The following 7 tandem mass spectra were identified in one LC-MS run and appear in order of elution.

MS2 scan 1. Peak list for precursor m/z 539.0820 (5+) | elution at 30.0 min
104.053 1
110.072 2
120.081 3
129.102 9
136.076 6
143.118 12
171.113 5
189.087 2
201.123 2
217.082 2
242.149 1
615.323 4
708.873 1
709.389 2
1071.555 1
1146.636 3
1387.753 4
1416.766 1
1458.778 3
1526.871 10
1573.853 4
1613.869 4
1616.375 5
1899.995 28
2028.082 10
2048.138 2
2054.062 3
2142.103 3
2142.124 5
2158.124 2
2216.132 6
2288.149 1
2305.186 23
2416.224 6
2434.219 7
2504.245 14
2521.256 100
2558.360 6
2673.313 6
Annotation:
1526.871 y13
1899.995 y17
2028.082 y18 +K
2142.124 y19 +N
1071.555 y19^2
2305.186 y20 +Y
2434.219 y21 +E
2521.256 y22 +S
171.113 b2 +AV
2288.149 y20-NH3
2416.224 y21-H2O
2504.245 y22-NH3
143.118 a2
189.087 int SE-CO
217.082 int SE
242.149 int IQ
110.072 imm(H)
136.076 imm(Y)
Matches:
* AVSEYNKGSNDAYHSRAIQVVRAR | 90%
Modifications: none; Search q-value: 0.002; Organism: Mus musculus; Observed mass: 2690.374 Da; Residues whose order the peaks leave open: A1-V2, G8-D11, A12-R24

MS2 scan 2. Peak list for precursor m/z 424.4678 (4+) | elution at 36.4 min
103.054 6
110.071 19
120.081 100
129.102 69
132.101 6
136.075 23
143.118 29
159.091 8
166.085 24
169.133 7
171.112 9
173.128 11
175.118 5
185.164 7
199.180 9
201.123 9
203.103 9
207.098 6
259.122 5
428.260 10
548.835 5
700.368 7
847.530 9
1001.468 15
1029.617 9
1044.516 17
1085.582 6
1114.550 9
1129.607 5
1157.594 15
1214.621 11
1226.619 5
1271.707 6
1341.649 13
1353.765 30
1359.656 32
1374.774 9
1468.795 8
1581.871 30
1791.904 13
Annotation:
132.101 y1 +L
1044.516 b9
1157.594 b10 +L
1359.656 b12 +SD
171.112 y2-H2O
1226.619 b11-H2O
1341.649 b12-H2O
1129.607 a10
110.071 imm(H)
120.081 imm(F)
Matches:
* ASRKTFSHELSDFGL | 90%
Modifications: none; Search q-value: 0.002; Organism: Mus musculus; Observed mass: 1693.842 Da; Residues whose order the peaks leave open: A1-E9, S11-D12, F13-G14

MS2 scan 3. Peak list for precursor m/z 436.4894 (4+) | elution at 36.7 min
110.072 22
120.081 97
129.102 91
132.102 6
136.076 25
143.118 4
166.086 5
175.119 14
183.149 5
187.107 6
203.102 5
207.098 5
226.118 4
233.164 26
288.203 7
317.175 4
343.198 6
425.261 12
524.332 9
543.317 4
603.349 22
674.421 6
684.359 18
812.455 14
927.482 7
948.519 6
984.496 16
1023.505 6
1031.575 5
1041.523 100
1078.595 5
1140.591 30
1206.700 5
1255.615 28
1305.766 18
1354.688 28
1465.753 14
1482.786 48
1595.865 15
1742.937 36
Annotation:
175.119 y1 +R
288.203 y2 +L
425.261 y3 +H
524.332 y4 +V
684.359 y5 +C(+57.02)
812.455 y6 +K
927.482 y7 +D
984.496 y8 +G
1041.523 y9 +G
1140.591 y10 +V
1255.615 y11 +D
1354.688 y12 +V
1482.786 y13 +K
1595.865 y14 +I
603.349 b5
1023.505 y9-H2O
1465.753 y13-NH3
343.198 b6-NH3^2
233.164 a2
1742.937 precursor
110.072 imm(H)
120.081 imm(F)
Matches:
* FIKVDVGGDKC(+57.02)VHLR | 99%
Modifications: carbamidomethylation on C11; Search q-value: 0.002; Organism: Mus musculus; Observed mass: 1741.928 Da; Residues whose order the peaks leave open: none

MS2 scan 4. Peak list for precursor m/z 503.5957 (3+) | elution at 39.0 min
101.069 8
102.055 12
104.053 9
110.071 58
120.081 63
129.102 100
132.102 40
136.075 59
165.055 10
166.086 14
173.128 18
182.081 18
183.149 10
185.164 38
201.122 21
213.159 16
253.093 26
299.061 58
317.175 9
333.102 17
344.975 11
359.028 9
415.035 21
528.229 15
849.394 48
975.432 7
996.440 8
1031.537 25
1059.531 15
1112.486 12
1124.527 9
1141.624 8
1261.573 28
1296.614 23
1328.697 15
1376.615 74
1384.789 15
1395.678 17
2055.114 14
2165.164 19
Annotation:
182.081 y1 +Y
975.432 y8
1112.486 y9 +H
1296.614 y11 +LA
1395.678 y12 +V
213.159 b2 +IV
185.164 a2
102.055 imm(E)
110.071 imm(H)
120.081 imm(F)
136.075 imm(Y)
Matches:
* IVLAHSEKTSFNY | 90%
Modifications: none; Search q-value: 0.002; Organism: Mus musculus; Observed mass: 1507.765 Da; Residues whose order the peaks leave open: L3-A4, S6-N12

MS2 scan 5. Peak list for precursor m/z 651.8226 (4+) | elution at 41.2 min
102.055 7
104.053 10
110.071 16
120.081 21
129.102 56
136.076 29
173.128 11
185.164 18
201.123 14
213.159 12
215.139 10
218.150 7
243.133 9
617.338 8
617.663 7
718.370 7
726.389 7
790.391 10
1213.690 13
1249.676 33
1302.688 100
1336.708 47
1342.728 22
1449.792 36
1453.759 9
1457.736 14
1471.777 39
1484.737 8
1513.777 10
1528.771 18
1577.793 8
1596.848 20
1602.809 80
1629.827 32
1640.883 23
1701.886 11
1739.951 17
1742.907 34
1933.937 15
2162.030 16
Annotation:
218.150 y2 +KA
1213.690 y11
1342.728 y12 +E
1471.777 y13 +E
1602.809 y14 +M
1701.886 y15 +V
2162.030 y19
201.123 b2 +VT
1453.759 y13-H2O
173.128 a2
102.055 imm(E)
104.053 imm(M)
110.071 imm(H)
Matches:
* VTIEEDDTVMEESVESHSKKIKA | 90%
Modifications: none; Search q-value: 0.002; Organism: Mus musculus; Observed mass: 2603.261 Da; Residues whose order the peaks leave open: V1-T2, I3-E4, E5-T8, S13-I21, K22-A23

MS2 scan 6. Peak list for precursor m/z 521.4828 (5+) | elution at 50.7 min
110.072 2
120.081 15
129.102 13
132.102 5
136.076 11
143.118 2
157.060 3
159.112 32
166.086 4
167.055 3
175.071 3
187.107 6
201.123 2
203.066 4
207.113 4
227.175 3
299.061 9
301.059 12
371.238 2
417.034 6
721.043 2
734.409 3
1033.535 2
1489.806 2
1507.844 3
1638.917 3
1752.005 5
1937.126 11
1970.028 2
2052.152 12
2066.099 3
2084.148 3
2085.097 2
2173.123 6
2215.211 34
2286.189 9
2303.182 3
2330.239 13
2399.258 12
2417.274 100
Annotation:
132.102 y1 +L
1638.917 y15
1752.005 y16 +L
1937.126 y18 +GK
2052.152 y19 +D
2215.211 y20 +Y
2330.239 y21 +D
2417.274 y22 +S
187.107 b2 +SV
227.175 y2-H2O
2399.258 y22-H2O
159.112 a2
157.060 int SS-H2O
175.071 int SS
201.123 int LS
203.066 int SD
120.081 imm(F)
136.076 imm(Y)
Matches:
* SVSDYDGKLSSFKRAAEGFKGKIL | 90%
Modifications: none; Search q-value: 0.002; Organism: Mus musculus; Observed mass: 2602.378 Da; Residues whose order the peaks leave open: S1-V2, G7-K8, S10-I23

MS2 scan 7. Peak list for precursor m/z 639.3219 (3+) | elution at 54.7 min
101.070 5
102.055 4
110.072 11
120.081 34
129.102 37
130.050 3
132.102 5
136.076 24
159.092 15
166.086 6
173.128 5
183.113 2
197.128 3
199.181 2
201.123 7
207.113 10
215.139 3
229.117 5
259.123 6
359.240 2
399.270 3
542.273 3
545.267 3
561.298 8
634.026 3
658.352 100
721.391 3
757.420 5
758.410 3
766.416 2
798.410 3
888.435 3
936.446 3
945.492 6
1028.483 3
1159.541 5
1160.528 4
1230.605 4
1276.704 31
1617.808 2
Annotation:
132.102 y1 +L
359.240 y3 +RA
561.298 y5 +SD
658.352 y6 +P
757.420 y7 +V
945.492 y9 +GM
1159.541 b10
102.055 imm(E)
159.092 imm(W)
Matches:
* LKNWGEGWGMVPSDRAL | 90%
Modifications: none; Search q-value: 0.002; Observed mass: 1914.944 Da; Residues whose order the peaks leave open: L1-W8, G9-M10, S13-D14, R15-A16

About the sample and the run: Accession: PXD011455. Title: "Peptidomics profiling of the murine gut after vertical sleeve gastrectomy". The sample was obtained from Mus musculus. The sample: extract: 80% acetonitrile supernatant, HLB solid phase extraction, reduced and alkylated peptides. The peptides under study were measured in the absence of a protease digestion step. Acquisition instrument: Q Exactive.